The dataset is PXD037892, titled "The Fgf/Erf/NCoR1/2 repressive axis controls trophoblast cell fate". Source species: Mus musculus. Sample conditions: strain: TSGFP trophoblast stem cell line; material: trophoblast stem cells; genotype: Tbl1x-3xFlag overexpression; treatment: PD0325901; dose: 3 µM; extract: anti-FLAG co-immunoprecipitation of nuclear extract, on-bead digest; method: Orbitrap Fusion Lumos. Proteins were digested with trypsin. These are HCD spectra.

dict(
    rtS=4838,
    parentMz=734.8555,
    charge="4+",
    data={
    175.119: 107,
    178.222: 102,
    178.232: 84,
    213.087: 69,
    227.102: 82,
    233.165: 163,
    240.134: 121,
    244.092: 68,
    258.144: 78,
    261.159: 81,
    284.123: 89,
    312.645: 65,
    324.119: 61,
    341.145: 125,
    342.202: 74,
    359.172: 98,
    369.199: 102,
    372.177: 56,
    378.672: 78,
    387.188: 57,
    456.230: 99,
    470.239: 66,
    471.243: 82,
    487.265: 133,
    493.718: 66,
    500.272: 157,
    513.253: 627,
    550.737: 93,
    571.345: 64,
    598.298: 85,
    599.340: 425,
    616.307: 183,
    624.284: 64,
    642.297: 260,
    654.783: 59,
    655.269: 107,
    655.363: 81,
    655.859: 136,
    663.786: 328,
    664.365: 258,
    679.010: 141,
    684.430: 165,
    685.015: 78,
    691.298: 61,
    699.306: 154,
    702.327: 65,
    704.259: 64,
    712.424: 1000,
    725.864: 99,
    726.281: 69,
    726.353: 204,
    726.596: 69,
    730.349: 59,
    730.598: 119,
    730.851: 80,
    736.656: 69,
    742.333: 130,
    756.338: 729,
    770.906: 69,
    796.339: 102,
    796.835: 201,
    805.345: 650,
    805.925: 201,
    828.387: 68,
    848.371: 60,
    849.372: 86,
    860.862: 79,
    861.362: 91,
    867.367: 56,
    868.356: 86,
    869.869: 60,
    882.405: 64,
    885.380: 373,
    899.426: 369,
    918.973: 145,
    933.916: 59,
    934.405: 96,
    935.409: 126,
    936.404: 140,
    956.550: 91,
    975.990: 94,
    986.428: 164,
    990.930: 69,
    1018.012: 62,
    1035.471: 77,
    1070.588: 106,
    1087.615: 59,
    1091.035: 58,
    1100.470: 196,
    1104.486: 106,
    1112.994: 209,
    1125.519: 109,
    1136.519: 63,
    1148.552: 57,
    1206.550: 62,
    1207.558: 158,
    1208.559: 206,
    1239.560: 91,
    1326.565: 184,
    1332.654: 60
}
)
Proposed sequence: KEEIVIPFNKEPDAPENTENEGSGHR - 99%
Modified residues: none
Elemental formula: C125H194N36O46
Error: -0.6 ppm
Intensity explained: 74%
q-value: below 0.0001
Source protein: Uncharacterized protein C9orf85 homolog (Q9CQ90)
Order not fixed by the main ion series: K1-E2, P7-F8, P12-D13, P15-E16, G24-H25
Fragment annotation: b6 712.424, y7 756.338, y15++ 805.345, y5 513.253, b5 599.340, y8 885.380, y12++ 663.786, y6 642.297, b11++ 664.365, y20++ 1112.994, y15-NH3++ 796.835, b14++ 805.925, y10 1100.470, y12 1326.565, internal PFNKE 616.307, a6 684.430, y9 986.428, b4 500.272, y13++ 699.306, b16++ 918.973, b11-NH3++ 655.859, internal PFNK 487.265, y20+++ 742.333, internal PEN 341.145, b2-H2O 240.134, parent-NH3++++ 730.598, y12-NH3++ 655.269, y1 175.119, b9 1070.588, y20-NH3++ 1104.486, y3 369.199, y15-H2O++ 796.339, y4 456.230, internal PFN 359.172, b17++ 975.990, y10++ 550.737, y16-H2O++ isotope 861.362, b8 956.550, internal PDA 284.123, y8-NH3 868.356, internal EEIV 471.243, internal EP 227.102, b11-H2O++ 655.363, parent-NH3++++ isotope 730.851, y16-H2O++ 860.862, b2 258.144, y7++ 378.672, internal EIV 342.202, y18++ 990.930, internal PD 213.087, internal EN 244.092, y9++ 493.718, y6-H2O++ 312.645, y6-H2O 624.284, a5 571.345, b18-NH3++ 1018.012, y16++ 869.869, y12-H2O++ 654.783, parent-H2O++++ 730.349, y17++ 933.916, b19++ 1091.035, b3 387.188, internal EEI 372.177, y8-H2O 867.367